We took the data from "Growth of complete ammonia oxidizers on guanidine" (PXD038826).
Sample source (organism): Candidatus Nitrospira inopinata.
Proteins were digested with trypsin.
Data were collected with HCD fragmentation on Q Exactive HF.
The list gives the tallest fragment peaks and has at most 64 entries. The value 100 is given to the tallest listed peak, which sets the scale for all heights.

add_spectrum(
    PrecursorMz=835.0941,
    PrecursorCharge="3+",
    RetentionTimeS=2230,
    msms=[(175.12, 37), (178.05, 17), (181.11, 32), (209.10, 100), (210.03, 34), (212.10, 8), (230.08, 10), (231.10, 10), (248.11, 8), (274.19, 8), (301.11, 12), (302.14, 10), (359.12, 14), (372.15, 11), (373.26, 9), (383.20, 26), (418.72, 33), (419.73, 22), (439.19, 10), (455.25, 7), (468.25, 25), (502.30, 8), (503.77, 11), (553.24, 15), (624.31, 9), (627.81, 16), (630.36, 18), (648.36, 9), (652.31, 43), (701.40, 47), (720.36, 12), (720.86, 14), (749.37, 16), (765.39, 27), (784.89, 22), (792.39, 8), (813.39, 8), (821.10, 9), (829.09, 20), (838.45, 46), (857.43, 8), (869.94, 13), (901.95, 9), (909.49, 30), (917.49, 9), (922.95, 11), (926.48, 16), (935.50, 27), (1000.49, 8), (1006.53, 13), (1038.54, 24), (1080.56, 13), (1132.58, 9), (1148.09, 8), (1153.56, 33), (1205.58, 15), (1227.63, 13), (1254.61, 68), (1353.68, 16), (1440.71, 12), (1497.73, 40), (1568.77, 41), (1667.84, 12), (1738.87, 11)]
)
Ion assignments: [(175.12, "y1+"), (274.19, "y2+"), (373.26, "y3+"), (502.30, "y4+"), (630.36, "y5+"), (701.40, "y6+"), (838.45, "y7+"), (419.73, "y7++"), (909.49, "y8+"), (455.25, "y8++"), (1038.54, "y9+"), (1153.56, "y10+"), (1254.61, "y11+"), (627.81, "y11++"), (1353.68, "y12+"), (1440.71, "y13+"), (720.86, "y13++"), (1497.73, "y14+"), (749.37, "y14++"), (1568.77, "y15+"), (784.89, "y15++"), (1667.84, "y16+"), (1738.87, "y17+"), (869.94, "y17++"), (926.48, "y18++"), (1148.09, "y22++"), (209.10, "b2+"), (439.19, "b4+"), (553.24, "b5+"), (652.31, "b6+"), (765.39, "b7+"), (383.20, "b7++"), (418.72, "b8++"), (935.50, "b9+"), (468.25, "b9++"), (1006.53, "b10+"), (503.77, "b10++"), (901.95, "b18++"), (917.49, "b9-H2O+"), (1132.58, "b12-H2O+"), (181.11, "a2+"), (624.31, "a6+"), (829.09, "prec-H2O+++"), (231.10, "internal TE"), (302.14, "internal ATE")]
Potential peptides:
#1 HATENVLAVAGSVTDEAHAQEVVR (confidence 99%)
Formula: C105H171N33O38; Theoretical neutral mass: 2502.2463 Da; Mass error: +5.7 ppm; Bonds covered: 21 of 23; Taxon: Candidatus Nitrospira; Measured neutral mass: 2502.260 Da; Order not fixed by the main ion series: H1-A2, T3-E4